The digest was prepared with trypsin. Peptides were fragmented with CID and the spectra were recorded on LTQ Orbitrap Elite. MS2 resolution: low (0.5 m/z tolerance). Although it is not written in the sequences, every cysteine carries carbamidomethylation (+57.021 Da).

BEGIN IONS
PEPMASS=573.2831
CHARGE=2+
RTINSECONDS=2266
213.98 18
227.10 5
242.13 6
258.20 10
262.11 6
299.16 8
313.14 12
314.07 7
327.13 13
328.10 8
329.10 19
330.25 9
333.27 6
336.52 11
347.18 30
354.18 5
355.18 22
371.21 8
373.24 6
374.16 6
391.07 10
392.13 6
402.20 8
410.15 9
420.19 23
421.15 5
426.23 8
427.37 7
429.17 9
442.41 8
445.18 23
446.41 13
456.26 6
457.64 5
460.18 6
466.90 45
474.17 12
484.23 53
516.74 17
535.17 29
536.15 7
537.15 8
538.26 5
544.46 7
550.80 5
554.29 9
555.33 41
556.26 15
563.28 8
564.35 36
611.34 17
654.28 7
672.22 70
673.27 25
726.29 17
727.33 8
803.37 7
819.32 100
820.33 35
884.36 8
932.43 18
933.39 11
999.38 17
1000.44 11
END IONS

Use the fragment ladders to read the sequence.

The precursor appears at m/z 573.2831 with charge 2+; its neutral mass is 1144.552 Da.

y ladder, starting at 19.018 for water plus a proton, read from the C-terminus:
y2 262.11: +243.09 = a gap (could be D + K/Q, or E + N, or G + W, or R + S, in either order)
y3 333.27: +71.16 = A
y4 420.19: +86.92 = S
y5 535.17: +114.98 = D
y6 672.22: +137.05 = H
y7 819.32: +147.10 = F
y8 932.43: +113.11 = L/I
Last y ion to MH+: 213.13 = a gap (could be G + R, or N + V, in either order)

Start at 1.007 (a proton) and follow the b series from the N-terminus:
b(n) 213.98: +212.97 = a gap (could be G + R, or N + V, in either order)
b(n) 327.13: +113.15 = L/I
b(n) 474.17: +147.04 = F
b(n) 611.34: +137.17 = H
b(n) 726.29: +114.95 = D
b(n) 884.36: +158.07 = a gap (could be A + S, or G + T, in either order)
b(n) 999.38: +115.02 = D
MH+ minus water minus the last b ion: 128.17 = K/Q

What the steps support is [212.97 Da]LFHDSAD(K/Q); they leave the rest open. L stands for leucine or isoleucine, which have the same mass.

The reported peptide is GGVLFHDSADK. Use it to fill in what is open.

The gap of 212.97 is GGV, calculated 213.111.
The whole peptide comes to 1144.551 Da, against 1144.552 measured.

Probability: 99%
Marked peaks: b3 213.98 | y2 262.11 | a4 299.16 | b4 327.13 | y3 333.27 | y6 2+ 336.52 | y7 2+ 410.15 | y4 420.19 | y4 isotope 421.15 | b5-H2O 456.26 | y8-H2O 2+ 457.64 | y8 2+ 466.90 | b5 474.17 | y5 535.17 | y5 isotope 536.15 | p-H2O 2+ 564.35 | b6 611.34 | y6-H2O 654.28 | y6 672.22 | y6 isotope 673.27 | b7 726.29 | b7 isotope 727.33 | y7 819.32 | y7 isotope 820.33 | b9 884.36 | y8 932.43 | y8 isotope 933.39 | b10 999.38 | b10 isotope 1000.44